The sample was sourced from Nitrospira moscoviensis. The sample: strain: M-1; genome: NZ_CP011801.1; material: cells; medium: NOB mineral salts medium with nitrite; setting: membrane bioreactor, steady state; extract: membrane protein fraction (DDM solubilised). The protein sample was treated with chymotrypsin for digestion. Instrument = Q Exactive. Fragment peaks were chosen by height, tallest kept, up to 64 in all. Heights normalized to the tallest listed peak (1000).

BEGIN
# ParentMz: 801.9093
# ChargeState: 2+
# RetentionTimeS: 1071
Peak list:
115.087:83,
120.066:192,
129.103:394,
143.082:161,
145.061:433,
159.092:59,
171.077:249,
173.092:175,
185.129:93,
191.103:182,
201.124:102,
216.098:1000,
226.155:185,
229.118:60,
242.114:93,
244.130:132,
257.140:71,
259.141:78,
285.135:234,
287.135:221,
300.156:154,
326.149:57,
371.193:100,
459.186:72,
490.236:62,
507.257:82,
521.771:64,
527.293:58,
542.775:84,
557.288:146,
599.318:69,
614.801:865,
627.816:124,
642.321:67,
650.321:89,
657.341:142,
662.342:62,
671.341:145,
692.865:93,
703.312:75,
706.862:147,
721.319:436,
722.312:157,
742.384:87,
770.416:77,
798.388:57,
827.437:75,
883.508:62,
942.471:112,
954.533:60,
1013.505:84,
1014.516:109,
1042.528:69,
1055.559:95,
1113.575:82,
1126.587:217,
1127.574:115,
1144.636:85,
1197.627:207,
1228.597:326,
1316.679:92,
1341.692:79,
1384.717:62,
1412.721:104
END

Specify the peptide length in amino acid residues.
Residue count: 17.

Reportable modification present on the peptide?
None.

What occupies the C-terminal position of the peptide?
T, threonine.

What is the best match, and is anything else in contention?
SGAAGDKDRLAADLAAT (secure)

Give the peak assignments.
115.087 [internal-AA-CO], 120.066 [y1], 143.082 [internal-AA], 145.061 [b2], 173.092 [y2-H2O], 185.129 [internal-LA], 191.103 [y2], 201.124 [internal-DL-CO], 216.098 [b3], 229.118 [internal-DL], 244.130 [y3-H2O], 259.141 [a4], 287.135 [b4], 300.156 [internal-ADL], 326.149 [b5-H2O], 371.193 [internal-LAAD], 459.186 [b6], 521.771 [b11^2], 557.288 [b12^2], 614.801 [b13^2], 662.342 [b14-H2O^2], 671.341 [b14^2], 706.862 [b15^2], 742.384 [b16^2], 883.508 [y9-H2O], 1042.528 [b11], 1113.575 [b12], 1144.636 [y11], 1228.597 [b13], 1316.679 [y13], 1341.692 [b14], 1384.717 [a15], 1412.721 [b15]

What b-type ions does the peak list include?
b2, b3, b4, b6, b11, b12, b13, b14, b15 and b16.

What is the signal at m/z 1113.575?
Assignment for m/z 1113.575: b12, i.e. the first 12 residues (SGAAGDKDRLAA), charge 1+.

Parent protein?
Putative Outer membrane protein, OmpA/MotB family (NITMOv2_0198, A0A0K2G6R5), residues 152 to 168.

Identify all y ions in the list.
y1, y2, y11 and y13.